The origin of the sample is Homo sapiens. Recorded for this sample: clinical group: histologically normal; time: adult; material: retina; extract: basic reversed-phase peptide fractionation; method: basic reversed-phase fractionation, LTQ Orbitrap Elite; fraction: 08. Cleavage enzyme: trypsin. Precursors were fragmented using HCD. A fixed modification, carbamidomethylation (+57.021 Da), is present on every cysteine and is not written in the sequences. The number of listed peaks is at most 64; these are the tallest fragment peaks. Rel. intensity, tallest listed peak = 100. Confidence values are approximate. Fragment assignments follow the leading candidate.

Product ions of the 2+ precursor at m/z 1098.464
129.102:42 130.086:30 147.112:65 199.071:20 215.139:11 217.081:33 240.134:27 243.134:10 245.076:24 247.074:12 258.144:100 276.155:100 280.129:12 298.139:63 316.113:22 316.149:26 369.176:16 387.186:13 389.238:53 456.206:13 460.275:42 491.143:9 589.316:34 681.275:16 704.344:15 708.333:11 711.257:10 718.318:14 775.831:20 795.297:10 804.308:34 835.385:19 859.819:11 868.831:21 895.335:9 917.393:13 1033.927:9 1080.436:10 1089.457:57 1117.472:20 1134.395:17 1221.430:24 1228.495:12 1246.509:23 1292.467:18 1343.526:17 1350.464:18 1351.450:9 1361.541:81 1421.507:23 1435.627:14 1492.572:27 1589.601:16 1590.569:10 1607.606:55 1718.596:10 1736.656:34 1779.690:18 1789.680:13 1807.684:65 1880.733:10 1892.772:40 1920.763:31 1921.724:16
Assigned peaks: y1 +K at 147.112; y2 +E at 276.155; y3 +I at 389.238; y4 +A at 460.275; y5 +E at 589.316; y6 +D at 704.344; y7 +M at 835.385; y12 at 1435.627; y12^2 at 718.318; y13^2 +D at 775.831; b2 +ES at 217.081; b3 +V at 316.149; b4 +A at 387.186; b9 at 917.393; b11 +AE at 1117.472; b12 +E at 1246.509; b13 +D at 1361.541; b13^2 at 681.275; b14 +M at 1492.572; b15 +D at 1607.606; b15^2 at 804.308; b16 +E at 1736.656; b16^2 at 868.831; b17 +A at 1807.684; b18 +I at 1920.763; y1-H2O at 129.102; y1-NH3 at 130.086; y2-H2O at 258.144; b2-H2O at 199.071; b3-H2O at 298.139; b4-H2O at 369.176; b5-H2O at 456.206; b12-H2O at 1228.495; b13-H2O at 1343.526; b15-H2O at 1589.601; b15-NH3 at 1590.569; b15-H2O^2 at 795.297; b16-H2O^2 at 859.819; b17-H2O at 1789.680; b17-H2O^2 at 895.335; a17 at 1779.690; a18 at 1892.772; precursor-H2O^2 at 1089.457; int IE-CO at 215.139; int IE at 243.134; int ED at 245.076; int DM at 247.074; int DEA at 316.113; int EDMD at 491.143
Candidate: ESVASGDDRAEEDMDEAIEK [99%]
Chemical formula: C86H138N24O41S
Matched intensity: 87%
Protein: Microtubule-associated protein 1B (MAP1B, P46821)
Residues: 991-1010
Taxon: Homo sapiens